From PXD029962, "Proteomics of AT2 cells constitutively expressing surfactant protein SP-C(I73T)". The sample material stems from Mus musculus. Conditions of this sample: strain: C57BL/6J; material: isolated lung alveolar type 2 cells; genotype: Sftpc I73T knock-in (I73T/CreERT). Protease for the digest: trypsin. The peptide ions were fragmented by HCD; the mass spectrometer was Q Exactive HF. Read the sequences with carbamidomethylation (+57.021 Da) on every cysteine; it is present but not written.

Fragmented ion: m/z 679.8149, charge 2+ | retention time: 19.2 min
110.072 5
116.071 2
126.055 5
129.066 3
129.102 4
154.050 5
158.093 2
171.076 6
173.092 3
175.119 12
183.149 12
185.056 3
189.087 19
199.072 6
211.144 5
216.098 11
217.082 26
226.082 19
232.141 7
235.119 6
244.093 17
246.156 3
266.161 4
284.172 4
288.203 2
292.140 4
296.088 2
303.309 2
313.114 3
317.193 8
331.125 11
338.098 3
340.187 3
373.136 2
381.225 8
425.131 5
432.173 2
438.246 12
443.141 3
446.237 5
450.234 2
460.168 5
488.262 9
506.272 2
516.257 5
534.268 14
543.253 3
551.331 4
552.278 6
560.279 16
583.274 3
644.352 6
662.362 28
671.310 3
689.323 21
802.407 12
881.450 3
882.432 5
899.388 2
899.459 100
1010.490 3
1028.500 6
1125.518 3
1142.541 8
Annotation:
175.12,y1
246.16,y2
317.19,y3
446.24,y4
560.28,y5
689.32,y6
802.41,y7
899.46,y8
450.23,y8^2
1028.50,y9
1142.54,y10
217.08,b2
331.13,b3
460.17,b4
158.09,y1-NH3
543.25,y5-NH3
881.45,y8-H2O
882.43,y8-NH3
1010.49,y9-H2O
1125.52,y10-NH3
199.07,b2-H2O
313.11,b3-H2O
443.14,b4-NH3
189.09,a2
432.17,a4
183.15,internal PI-CO
211.14,internal PI
216.10,internal EN-CO
226.08,internal EN-H2O
244.09,internal EN
340.19,internal EPI
373.14,internal ENE
583.27,internal PIENE
Potential peptides:
#1 SENEPIENEAAR - 0.99
Modified residues: none
Molecular formula: C54H87N17O24
Calculated monoisotopic mass: 1357.6110 Da
Share of listed intensity explained: 67%
Bonds covered: 10 of 11
Residues the ladder does not order: S1-E2